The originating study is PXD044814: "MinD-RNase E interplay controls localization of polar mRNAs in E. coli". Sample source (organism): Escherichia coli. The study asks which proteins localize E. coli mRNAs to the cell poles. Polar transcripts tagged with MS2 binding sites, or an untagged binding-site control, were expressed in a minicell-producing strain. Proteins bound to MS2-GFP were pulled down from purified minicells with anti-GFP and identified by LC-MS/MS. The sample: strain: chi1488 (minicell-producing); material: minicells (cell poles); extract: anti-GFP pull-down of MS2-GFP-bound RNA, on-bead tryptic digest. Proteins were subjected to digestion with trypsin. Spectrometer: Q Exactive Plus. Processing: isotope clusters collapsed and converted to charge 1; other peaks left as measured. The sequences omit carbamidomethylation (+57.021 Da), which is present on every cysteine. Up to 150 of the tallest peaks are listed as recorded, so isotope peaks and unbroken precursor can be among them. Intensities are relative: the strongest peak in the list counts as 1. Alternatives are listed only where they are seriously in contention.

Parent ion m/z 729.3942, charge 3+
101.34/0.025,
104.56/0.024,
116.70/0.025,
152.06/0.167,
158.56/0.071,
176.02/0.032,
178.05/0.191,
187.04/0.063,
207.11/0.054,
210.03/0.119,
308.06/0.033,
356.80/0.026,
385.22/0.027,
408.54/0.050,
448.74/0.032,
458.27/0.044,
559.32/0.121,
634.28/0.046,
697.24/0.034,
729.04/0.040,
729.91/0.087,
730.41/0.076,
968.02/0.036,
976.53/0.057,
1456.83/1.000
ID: FSPGQRVVLASNGSQVTVSPR
Est. probability: 60%
Measured neutral mass: 2185.161 Da
Peak annotations: [(458.27, "y4"), (559.32, "y5"), (976.53, "y19++"), (968.02, "y19-NH3++"), (207.11, "a2")]